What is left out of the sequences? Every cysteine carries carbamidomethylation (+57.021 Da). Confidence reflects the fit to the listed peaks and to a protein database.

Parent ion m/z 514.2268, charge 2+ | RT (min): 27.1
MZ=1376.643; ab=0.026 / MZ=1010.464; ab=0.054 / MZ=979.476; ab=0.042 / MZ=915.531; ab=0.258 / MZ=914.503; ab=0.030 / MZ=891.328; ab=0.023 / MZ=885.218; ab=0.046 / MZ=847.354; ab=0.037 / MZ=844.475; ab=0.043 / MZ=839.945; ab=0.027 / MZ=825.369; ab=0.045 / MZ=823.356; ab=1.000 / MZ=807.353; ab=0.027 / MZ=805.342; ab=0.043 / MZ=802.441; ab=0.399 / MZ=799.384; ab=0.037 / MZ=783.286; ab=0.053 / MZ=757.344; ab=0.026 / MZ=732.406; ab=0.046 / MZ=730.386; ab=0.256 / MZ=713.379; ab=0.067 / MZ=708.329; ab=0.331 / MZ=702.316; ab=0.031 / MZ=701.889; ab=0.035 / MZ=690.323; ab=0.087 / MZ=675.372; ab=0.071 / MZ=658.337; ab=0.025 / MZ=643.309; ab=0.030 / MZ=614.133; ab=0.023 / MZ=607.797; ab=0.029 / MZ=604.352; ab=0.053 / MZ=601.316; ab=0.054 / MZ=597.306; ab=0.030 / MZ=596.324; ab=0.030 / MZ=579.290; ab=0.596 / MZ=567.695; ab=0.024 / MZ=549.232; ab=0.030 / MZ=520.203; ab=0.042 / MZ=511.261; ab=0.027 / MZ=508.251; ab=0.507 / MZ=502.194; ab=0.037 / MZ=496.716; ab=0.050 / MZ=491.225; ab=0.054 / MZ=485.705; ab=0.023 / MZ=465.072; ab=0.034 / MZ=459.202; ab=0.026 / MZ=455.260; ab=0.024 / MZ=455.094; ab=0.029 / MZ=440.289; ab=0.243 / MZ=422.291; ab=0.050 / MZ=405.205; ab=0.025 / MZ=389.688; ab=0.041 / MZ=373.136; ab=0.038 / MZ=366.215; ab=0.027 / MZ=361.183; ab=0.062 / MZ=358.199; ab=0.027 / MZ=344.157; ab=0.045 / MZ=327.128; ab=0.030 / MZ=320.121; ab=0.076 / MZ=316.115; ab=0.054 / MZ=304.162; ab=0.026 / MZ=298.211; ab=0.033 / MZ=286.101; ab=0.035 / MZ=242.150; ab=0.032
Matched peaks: 304.162 y2+, 361.183 y3+, 508.251 y4+, 579.290 y5+, 708.329 y6+, 823.356 y7+, 320.121 b3+, 520.203 b5+, 344.157 y3-NH3+, 491.225 y4-NH3+, 690.323 y6-H2O+, 805.342 y7-H2O+, 502.194 b5-H2O+, 316.115 internal-DEA
Best hit: GFDEAFGER 0.99
Elemental formula: C45H62N12O16; Calculated mass: 1026.4407 Da; Precursor error: -1.6 ppm; Protein: Glucose-6-phosphate 1-dehydrogenase (zwf, A5FAH4); Species: Flavobacterium johnsoniae; Residues whose order the peaks leave open: G1-F2, E8-R9
Looks chimeric with: ILAQYPPVK, 2+, precursor 514.81. Ions: 298.211 b3+, 440.289 y4+, 802.441 y7+, 915.531 y8+

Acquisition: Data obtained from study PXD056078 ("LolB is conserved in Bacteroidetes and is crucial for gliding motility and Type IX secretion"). The analysed material came from Flavobacterium johnsoniae. Peptides were generated by digestion with trypsin. MS used: timsTOF Pro.